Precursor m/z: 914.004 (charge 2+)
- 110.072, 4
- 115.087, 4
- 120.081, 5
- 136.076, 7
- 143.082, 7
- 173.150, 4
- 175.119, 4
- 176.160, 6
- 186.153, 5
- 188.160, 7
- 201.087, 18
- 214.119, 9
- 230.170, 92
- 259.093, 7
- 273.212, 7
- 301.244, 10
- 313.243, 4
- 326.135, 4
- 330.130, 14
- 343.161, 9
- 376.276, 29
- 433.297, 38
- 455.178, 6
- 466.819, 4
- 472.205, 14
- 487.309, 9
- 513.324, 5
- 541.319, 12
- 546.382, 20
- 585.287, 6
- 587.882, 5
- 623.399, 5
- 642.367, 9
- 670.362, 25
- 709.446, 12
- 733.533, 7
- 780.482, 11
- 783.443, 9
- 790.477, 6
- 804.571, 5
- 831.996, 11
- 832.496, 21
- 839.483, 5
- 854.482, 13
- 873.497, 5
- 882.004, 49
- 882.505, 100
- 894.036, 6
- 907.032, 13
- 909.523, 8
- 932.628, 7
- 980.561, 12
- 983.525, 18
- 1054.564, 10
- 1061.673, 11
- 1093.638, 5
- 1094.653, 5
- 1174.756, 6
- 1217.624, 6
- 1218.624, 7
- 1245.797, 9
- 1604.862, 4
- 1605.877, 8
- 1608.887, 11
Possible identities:
1. (+229.16)-M(+15.99)K(+100.02)EIAEAYLGK(+229.16), leaning
Measured neutral mass: 1825.993 Da
Fragment matches: 376.276 -> y1 | 433.297 -> y2 | 546.382 -> y3 | 709.446 -> y4 | 780.482 -> y5 | 909.523 -> y6 | 980.561 -> y7 | 1093.638 -> y8 | 541.319 -> b2-CH4SO | 670.362 -> b3-CH4SO | 783.443 -> b4-CH4SO | 854.482 -> b5-CH4SO | 983.525 -> b6-CH4SO | 1054.564 -> b7-CH4SO | 1217.624 -> b8-CH4SO | 882.004 -> p-CH4SO++ | 136.076 -> imm Y | 230.170 -> whole tag | 882.505 -> p-CH4SO++ M+1 | 1218.624 -> b8-CH4SO M+1

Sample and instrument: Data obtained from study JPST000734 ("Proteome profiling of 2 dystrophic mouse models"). The specimen is from Mus musculus. Sample conditions: strain: C57BL/6 background; material: tibialis anterior muscle; health: mixed: healthy and Duchenne muscular dystrophy models; time: 80 weeks of age; multiplexed genotypes: wild type, mdx, mdx52 (3 mice each); fraction: IEF fraction 34. Cleaved with trypsin. Mass spectrometer: Q Exactive. Fragmentation method: HCD.